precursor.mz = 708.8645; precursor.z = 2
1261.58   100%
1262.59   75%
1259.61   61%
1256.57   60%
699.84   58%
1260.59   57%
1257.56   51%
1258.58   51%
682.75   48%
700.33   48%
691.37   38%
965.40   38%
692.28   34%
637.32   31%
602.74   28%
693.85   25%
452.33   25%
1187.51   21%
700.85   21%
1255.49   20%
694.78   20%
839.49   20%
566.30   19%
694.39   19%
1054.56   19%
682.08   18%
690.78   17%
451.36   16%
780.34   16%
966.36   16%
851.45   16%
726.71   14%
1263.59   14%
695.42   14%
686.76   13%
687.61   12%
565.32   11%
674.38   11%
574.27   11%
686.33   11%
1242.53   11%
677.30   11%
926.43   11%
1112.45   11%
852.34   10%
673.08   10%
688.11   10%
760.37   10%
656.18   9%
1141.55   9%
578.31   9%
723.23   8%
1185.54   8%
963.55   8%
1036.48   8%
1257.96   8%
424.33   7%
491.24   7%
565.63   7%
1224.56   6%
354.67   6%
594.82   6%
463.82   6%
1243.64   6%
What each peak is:
- y4, 491.24
- y5, 578.31
- y7, 780.34
- y8, 851.45
- y9, 965.40
- b1, 452.33
- b2, 566.30
- b3, 637.32
- b5, 839.49
- b6, 926.43
- b7, 1054.56
- b8, 1141.55
- b9, 1242.53
- b4-17, 691.37
- b7-18, 1036.48
- b9-18, 1224.56
- a1, 424.33
- parent-18^2+, 699.84
- y8 M+1, 852.34
- y9 M+1, 966.36
- b9 M+1, 1243.64
Proposed peptide: [+304.2071]-FNAAMSQSTR
Reliability: very high, 99%
Mods: a TMTpro tag on the N-terminus; Calculated monoisotopic mass: 1415.7152 Da; Precursor error: -0.5 ppm; Backbone bonds with an ion: 8 of 9; Protein match: O-methyltransferase, family 2 (KY5_6801, A0A291QJB7); Protein's organism: Streptomyces formicae; Neutral mass: 1415.714 Da; Residues whose order the peaks leave open: A4-M5

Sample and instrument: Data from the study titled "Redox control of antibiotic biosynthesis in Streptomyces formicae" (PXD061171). Species sampled: Streptomyces formicae. Conditions of this sample: material: whole-cell biomass; medium: SFM agar; time: 5 days growth. Proteolytic enzyme: trypsin. Acquired on Orbitrap Eclipse with CID. Expect fragment mass errors of up to 0.5 m/z.